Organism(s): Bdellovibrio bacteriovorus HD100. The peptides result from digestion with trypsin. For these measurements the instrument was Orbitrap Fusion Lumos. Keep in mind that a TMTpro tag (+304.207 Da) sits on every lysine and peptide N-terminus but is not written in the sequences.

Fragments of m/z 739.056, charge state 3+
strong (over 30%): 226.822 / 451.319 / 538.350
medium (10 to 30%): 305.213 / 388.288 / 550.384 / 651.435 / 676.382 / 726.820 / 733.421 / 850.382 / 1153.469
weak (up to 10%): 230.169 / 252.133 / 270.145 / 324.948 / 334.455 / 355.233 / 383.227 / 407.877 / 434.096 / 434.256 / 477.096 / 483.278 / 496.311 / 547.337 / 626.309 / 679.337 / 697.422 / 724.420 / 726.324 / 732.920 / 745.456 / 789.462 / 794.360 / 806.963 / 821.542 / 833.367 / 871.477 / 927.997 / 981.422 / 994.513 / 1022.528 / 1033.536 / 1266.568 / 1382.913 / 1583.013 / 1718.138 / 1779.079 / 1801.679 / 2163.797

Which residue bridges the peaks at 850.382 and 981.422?
Peak-to-peak difference 131.040; matches methionine (M), residue mass 131.040.

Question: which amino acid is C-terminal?
K, that is, lysine.

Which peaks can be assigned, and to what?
[(451.32, "y1"), (538.35, "y2"), (651.44, "y3"), (821.54, "y5"), (850.38, "b6"), (981.42, "b7"), (1153.47, "b9"), (305.21, "whole tag")]

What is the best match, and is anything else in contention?
- DSNGDGMGDLQGLISK, probability 0.99

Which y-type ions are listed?
y1, y2, y3 and y5.